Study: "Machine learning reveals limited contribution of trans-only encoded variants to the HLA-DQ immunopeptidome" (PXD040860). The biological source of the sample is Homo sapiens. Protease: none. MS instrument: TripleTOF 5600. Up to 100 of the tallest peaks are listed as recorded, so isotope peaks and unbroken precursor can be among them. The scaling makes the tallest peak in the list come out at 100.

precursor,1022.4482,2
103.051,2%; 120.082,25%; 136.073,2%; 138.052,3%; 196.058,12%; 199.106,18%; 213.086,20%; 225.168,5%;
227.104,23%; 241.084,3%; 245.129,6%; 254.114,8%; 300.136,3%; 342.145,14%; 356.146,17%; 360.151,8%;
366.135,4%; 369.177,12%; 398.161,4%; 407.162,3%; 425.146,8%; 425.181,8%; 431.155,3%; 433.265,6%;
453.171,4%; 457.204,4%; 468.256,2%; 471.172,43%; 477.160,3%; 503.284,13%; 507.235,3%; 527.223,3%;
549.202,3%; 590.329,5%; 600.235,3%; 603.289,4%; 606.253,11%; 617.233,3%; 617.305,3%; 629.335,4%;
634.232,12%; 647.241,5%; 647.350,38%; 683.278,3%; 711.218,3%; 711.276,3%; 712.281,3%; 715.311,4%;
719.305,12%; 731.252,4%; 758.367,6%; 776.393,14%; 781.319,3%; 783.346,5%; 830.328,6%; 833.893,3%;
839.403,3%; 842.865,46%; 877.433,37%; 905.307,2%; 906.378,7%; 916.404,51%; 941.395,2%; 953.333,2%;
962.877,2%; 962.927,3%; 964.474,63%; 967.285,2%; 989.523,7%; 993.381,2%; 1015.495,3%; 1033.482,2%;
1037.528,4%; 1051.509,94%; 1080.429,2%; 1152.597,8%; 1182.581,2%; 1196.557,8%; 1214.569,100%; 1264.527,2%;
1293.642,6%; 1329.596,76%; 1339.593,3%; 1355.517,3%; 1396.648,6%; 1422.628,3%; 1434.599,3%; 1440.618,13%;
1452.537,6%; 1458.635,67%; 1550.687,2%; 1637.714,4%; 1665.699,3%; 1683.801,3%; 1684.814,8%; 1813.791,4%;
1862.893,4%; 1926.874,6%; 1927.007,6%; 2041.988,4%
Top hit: DPFPEEDYSSTEGSGGRIT - 0.99
Formula: C86H126N22O36
Calculated monoisotopic mass: 2042.8705 Da
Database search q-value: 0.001
Measured neutral mass: 2042.882 Da
Residues the ladder does not order: D1-P2, G15-R17
Assigned peaks:
* 120.082 = imm. F
* 136.073 = imm. Y
* 199.106 = int PE-28
* 213.086 = b2
* 227.104 = int PE
* 245.129 = int PF
* 342.145 = b3-18
* 356.146 = int PEE
* 360.151 = b3
* 457.204 = b4
* 471.172 = int PEED
* 503.284 = y5
* 590.329 = y6
* 629.335 = y7-18
* 647.350 = y7
* 758.367 = y8-18
* 776.393 = y8
* 830.328 = b7
* 842.865 = y16(2+)
* 877.433 = y9
* 906.378 = b17(2+)
* 916.404 = y17(2+)
* 962.927 = b18(2+)
* 964.474 = y10
* 993.381 = b8
* 1033.482 = y11-18
* 1051.509 = y11
* 1080.429 = b9
* 1196.557 = y12-18
* 1214.569 = y12
* 1329.596 = y13
* 1440.618 = y14-18
* 1458.635 = y14
* 1813.791 = y17-18